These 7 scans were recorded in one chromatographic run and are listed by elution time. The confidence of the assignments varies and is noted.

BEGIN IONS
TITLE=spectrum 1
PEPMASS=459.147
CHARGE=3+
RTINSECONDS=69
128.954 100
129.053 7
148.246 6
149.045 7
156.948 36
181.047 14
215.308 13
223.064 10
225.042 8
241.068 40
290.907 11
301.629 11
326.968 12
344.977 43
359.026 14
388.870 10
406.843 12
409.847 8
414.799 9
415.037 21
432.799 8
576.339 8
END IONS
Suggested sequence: no reliable match

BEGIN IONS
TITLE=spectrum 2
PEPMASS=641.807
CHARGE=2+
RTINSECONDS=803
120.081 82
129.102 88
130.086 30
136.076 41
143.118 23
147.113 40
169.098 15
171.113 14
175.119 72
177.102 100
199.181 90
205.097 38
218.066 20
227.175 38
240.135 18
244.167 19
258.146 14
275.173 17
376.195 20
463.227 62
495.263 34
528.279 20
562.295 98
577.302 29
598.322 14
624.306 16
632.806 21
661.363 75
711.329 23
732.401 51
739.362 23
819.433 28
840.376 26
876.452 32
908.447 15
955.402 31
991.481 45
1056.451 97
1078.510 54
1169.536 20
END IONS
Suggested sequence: not identified

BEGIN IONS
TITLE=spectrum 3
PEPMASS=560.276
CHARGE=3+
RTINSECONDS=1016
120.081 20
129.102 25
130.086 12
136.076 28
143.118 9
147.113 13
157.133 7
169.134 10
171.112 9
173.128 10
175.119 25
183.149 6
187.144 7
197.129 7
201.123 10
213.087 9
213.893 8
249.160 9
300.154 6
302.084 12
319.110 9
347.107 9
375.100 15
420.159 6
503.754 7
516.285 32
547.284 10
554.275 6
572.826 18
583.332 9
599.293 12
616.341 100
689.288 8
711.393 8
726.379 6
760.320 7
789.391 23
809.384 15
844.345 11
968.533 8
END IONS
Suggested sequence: no peptide assigned

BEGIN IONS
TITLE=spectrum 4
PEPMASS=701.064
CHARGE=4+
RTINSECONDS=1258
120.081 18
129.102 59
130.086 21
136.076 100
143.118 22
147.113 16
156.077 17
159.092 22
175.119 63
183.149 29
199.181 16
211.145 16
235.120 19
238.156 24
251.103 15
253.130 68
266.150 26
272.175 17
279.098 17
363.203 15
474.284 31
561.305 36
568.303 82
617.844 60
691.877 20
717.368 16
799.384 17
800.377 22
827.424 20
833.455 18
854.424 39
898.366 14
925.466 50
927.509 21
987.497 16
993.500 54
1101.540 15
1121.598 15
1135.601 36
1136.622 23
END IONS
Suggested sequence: no confident match

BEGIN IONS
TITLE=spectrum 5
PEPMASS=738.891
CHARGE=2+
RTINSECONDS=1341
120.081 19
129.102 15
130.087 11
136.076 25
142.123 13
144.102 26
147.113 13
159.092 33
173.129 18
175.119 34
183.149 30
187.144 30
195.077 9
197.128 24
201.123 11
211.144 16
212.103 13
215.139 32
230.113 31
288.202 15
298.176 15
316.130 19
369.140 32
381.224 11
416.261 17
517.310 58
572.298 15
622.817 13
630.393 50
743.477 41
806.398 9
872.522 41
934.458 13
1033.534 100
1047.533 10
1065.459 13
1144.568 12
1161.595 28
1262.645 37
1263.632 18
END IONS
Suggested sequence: LTTQC[+58.0055]ELLTQLR (prob. 90%)
Species: Mus musculus
Annotation:
1033.534	y8
517.310	y4
630.393	y5
872.522	y7
743.477	y6
1262.645	y10
175.119	y1
215.139	b2
230.113	int. TQ
187.144	a2
1161.595	y9
197.128	b2-H2O
416.261	y3
298.176	b3-H2O
288.202	y2
572.298	y9-H2O++
212.103	int. TQ-H2O
622.817	y10-H2O++
1144.568	y9-NH3

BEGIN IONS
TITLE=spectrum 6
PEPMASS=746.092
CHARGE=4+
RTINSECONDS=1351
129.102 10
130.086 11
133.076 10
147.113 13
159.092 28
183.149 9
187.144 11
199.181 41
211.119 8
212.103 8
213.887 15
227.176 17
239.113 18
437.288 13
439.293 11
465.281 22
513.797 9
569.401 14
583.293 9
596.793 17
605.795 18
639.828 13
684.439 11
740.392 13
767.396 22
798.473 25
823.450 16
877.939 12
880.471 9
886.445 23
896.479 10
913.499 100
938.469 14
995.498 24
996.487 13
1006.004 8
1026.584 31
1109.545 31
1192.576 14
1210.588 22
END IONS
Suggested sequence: no peptide assigned

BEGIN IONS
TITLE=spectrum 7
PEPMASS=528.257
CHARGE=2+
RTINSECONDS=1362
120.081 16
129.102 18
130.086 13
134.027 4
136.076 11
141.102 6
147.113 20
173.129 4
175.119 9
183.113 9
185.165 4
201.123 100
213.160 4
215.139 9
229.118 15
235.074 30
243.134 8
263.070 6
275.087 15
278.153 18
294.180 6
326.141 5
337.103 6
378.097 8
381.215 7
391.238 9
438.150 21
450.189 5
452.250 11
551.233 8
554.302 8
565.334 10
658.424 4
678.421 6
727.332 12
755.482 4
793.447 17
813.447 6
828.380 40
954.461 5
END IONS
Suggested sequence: TC[+58.0055]DLLASFK (prob. 90%)
Annotation:
235.074	a2
147.113	y1
129.102	y1-H2O
793.447	y7
120.081	imm F
130.086	y1-NH3
452.250	y4
565.334	y5
378.097	b3
381.215	y3
263.070	b2
678.421	y6
294.180	y2
954.461	y8

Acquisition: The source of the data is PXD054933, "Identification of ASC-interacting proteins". The origin of the sample is Mus musculus. BMDMs primed with LPS (500 ng/mL, 4 h) then ATP (5 mM, 20 min); lysates immunoprecipitated with anti-ASC antibody; LC-MS/MS on Q Exactive HF. Experimental condition: material: bone marrow-derived macrophages; genotype: Asc knockout; treatment: LPS plus ATP; dose: LPS 500 ng/mL, ATP 5 mM; extract: anti-ASC immunoprecipitation. Cleavage enzyme: trypsin. The mass spectrometer used was Q Exactive HF, with HCD as the fragmentation method.